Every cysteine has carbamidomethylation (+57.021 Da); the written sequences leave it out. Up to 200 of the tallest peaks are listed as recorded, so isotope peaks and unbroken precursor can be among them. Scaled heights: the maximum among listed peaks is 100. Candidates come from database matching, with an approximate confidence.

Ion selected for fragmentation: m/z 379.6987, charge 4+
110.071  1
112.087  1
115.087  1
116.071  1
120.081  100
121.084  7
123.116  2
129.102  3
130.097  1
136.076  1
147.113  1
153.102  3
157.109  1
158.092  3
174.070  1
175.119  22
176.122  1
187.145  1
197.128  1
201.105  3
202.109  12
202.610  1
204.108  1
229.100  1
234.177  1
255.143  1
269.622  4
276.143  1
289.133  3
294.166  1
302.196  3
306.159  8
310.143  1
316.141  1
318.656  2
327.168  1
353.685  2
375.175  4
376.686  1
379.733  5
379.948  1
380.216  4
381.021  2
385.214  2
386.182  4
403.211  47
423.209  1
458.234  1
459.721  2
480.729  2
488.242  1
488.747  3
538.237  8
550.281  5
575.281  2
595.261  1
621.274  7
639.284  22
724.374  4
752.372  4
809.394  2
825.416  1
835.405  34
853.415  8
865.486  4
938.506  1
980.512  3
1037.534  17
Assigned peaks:
immonium H: 110.071
immonium R-NH3: 112.087
immonium F: 120.081
immonium F+i: 121.084
y1-H2O: 157.109
y1-NH3: 158.092
y1: 175.119
y1+i: 176.122
internal-PM-CO: 201.105
y3(2+): 202.109
y3(2+)+i: 202.610
internal-PM: 229.100
b4(2+): 269.622
y2-NH3: 289.133
b2: 294.166
y2: 306.159
b6(2+): 376.686
y3-NH3: 386.182
y3: 403.211
b3: 423.209
b4: 538.237
y4: 550.281
b5-H2O: 621.274
b5: 639.284
a6: 724.374
b6: 752.372
a7: 825.416
b7-H2O: 835.405
b7: 853.415
Interpretation: RHEDTLTLFPMR (confident, 99%)
Chemical formula: C66H106N20O19S
Calculated monoisotopic mass: 1514.7664 Da
Precursor mass error: -0.5 ppm
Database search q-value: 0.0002
Species: Homo sapiens
Precursor neutral mass: 1514.766 Da

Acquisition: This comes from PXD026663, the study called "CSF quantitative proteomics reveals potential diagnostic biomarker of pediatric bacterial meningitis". The sample was sourced from Homo sapiens. Sample conditions: material: cerebrospinal fluid. Cleavage enzyme: trypsin. Instrument: Q Exactive. Fragment peaks have been charge-reduced to 1+ wherever their charge could be determined.